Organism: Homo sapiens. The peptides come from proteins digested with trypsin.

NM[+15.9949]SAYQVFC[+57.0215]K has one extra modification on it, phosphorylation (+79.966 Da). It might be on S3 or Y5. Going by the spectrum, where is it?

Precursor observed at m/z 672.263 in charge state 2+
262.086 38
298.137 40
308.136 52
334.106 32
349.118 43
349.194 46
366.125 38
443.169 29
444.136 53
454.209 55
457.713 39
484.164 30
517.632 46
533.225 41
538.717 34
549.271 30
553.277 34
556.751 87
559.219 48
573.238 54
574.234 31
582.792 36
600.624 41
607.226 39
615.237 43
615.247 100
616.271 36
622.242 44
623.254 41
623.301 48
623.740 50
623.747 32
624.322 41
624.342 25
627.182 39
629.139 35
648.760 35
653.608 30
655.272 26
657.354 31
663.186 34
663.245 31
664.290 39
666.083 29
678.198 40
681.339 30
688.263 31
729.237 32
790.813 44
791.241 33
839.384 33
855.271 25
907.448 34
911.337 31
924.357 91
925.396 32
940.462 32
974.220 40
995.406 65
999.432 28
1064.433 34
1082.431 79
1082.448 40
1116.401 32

Answer: Y5 (NM[+15.9949]SAY[+79.9663]QVFC[+57.0215]K). A fit to b3+ at 349.118, y6+ at 924.357 and y7+ at 995.406 is obtained with Y5 and not with S3.

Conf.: confident
Marked peaks: 454.21 -> y3+ +FC[+57.0215]K, 553.28 -> y4+ +V, 681.34 -> y5+ +Q, 924.36 -> y6+ +Y[+79.9663], 995.41 -> y7+ +A, 1082.43 -> y8+ +S, 615.24 -> y9++ +M[+15.9949], 262.09 -> b2+ +NM[+15.9949], 349.12 -> b3+ +S, 663.19 -> b5+ +AY[+79.9663], 791.24 -> b6+ +Q, 1064.43 -> y8-H2O+, 663.25 -> p-H2O++